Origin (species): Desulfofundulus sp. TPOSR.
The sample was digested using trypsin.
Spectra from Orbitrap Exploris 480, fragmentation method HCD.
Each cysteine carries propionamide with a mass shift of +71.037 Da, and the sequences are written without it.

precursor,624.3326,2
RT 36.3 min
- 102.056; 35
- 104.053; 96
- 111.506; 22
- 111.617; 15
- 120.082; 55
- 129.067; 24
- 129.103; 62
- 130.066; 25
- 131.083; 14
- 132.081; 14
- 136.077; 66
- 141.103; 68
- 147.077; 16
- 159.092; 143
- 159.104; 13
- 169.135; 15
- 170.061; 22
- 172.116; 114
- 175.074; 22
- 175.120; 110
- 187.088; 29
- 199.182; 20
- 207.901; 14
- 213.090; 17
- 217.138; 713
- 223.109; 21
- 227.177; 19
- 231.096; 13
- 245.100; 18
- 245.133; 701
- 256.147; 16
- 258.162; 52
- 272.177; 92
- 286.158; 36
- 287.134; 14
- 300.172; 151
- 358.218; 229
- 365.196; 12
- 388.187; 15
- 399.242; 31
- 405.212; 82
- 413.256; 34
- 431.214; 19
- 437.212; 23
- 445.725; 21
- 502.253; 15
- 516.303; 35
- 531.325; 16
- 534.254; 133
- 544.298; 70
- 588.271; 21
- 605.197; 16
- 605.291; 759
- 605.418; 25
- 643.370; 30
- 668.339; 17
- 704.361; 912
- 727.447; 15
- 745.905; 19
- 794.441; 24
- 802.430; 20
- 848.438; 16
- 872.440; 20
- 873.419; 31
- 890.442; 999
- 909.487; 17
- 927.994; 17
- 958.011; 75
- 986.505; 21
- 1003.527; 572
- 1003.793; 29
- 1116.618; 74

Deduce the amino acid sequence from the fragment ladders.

For precursor m/z 624.3326 and charge 2+: neutral mass 1246.651 Da.

y ions: C-terminus first, starting mass water plus a proton (19.018):
y1 175.120: +156.102 = R
y3 405.212: +230.092 = perhaps E + T, or M + V (order unknown)
y4 534.254: +129.042 = E
y5 605.291: +71.037 = A
y6 704.361: +99.070 = V
y7 890.442: +186.081 = W
y8 1003.527: +113.085 = L/I
y9 1116.618: +113.091 = L/I
Mass difference, last y ion to MH+: 131.04 = M

b ions, from the N-terminus, starting at a proton (1.007):
b2 245.133: +244.126 = perhaps F + P, or L/I + M (order unknown)
b3 358.218: +113.085 = L/I
b4 544.298: +186.080 = W
b5 643.370: +99.072 = V

Putting the steps together: MLLWVAE<gap 230.092>R. This is not a full sequence. Read L as L or I.

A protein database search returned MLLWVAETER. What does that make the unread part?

Gap 230.092 -> TE (230.090)
Peptide mass: 1246.638 Da (calculated).

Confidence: 99%
Fragment matches:
102.056	imm E
104.053	imm M
159.092	imm W
175.120	y1
199.182	LL-CO internal
217.138	a2
227.177	LL internal
245.133	b2
258.162	WV-CO internal
272.177	LW-CO internal
286.158	WV internal
287.134	y2-NH3
300.172	LW internal
358.218	b3
388.187	y3-NH3
399.242	LWV internal
405.212	y3
413.256	LLW internal
437.212	y7-NH3^2
445.725	y7^2
516.303	a4
534.254	y4
544.298	b4
588.271	y5-NH3
605.291	y5
643.370	b5
704.361	y6
873.419	y7-NH3
890.442	y7
986.505	y8-NH3
1003.527	y8
1116.618	y9